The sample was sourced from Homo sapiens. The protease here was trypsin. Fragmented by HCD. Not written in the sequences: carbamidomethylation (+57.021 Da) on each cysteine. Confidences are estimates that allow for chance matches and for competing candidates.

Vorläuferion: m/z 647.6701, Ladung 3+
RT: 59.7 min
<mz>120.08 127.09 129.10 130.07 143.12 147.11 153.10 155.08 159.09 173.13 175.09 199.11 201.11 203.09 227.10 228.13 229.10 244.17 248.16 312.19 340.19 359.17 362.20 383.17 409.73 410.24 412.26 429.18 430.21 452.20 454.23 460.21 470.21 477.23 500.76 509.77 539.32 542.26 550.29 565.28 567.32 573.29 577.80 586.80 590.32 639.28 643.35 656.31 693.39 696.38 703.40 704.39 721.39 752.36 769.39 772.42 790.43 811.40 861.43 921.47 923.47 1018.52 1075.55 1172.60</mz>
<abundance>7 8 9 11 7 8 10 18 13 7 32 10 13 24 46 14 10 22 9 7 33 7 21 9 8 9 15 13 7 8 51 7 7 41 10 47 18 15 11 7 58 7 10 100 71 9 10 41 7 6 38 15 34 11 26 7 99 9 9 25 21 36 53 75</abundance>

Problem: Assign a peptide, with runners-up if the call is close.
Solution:
1. MAPEINLPGPMSLIDNTK (confidence 99%)

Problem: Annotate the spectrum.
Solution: 147.11 y1, 248.16 y2, 362.20 y3, 477.23 y4, 590.32 y5, 703.40 y6, 790.43 y7, 921.47 y8, 1018.52 y9, 509.77 y9++, 1075.55 y10, 1172.60 y11, 586.80 y11++, 643.35 y12++, 203.09 b2, 429.18 b4, 542.26 b5, 656.31 b6, 769.39 b7, 923.47 b9, 129.10 y1-H2O, 460.21 y4-NH3, 573.29 y5-NH3, 772.42 y7-H2O, 500.76 y9-H2O++, 577.80 y11-H2O++, 639.28 b6-NH3, 752.36 b7-NH3, 175.09 a2, 127.09 PG-CO internal, 155.08 PG internal, 199.11 PE-CO internal, 201.11 PM-CO internal, 227.10 PE internal, 228.13 IN internal, 229.10 PM internal, 340.19 PEI internal, 383.17 PGPM internal, 454.23 PEIN internal, 470.21 PGPMS internal, 567.32 PEINL internal

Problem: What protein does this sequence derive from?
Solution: Guanylate-binding protein 2 (GBP2, P32456), residues 1 to 18.